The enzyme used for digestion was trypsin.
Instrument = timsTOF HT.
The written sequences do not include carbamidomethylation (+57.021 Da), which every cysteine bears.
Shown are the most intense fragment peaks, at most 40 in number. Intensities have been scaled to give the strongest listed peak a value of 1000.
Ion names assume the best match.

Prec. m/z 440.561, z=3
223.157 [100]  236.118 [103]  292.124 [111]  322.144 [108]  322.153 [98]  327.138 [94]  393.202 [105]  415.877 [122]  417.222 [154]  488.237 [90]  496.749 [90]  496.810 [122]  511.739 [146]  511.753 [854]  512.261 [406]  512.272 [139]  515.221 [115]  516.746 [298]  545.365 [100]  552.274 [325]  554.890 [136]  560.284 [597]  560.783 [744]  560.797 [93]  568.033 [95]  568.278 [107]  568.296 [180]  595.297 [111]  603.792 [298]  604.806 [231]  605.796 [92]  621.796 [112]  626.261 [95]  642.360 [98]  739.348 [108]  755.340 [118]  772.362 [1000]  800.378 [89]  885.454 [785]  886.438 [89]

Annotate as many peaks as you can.
ion	m/z
y4	552.27
y6 +GY	772.36
y7 +L	885.45
y8++ +H	511.75
y9++ +P	560.28
y10++ +S	603.79
y6-NH3	755.34
y10-NH3++	595.30
b4-H2O	417.22
y9++ isotope	560.78

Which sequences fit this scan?
- LSPHLGYYNQK | confident, 99%

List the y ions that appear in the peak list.
y4, y6, y7, y8, y9 and y10.

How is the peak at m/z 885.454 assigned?
That's y7 at m/z 885.454, in other words the last 7 residues (LGYYNQK), charge 1+.

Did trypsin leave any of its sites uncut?
There are none.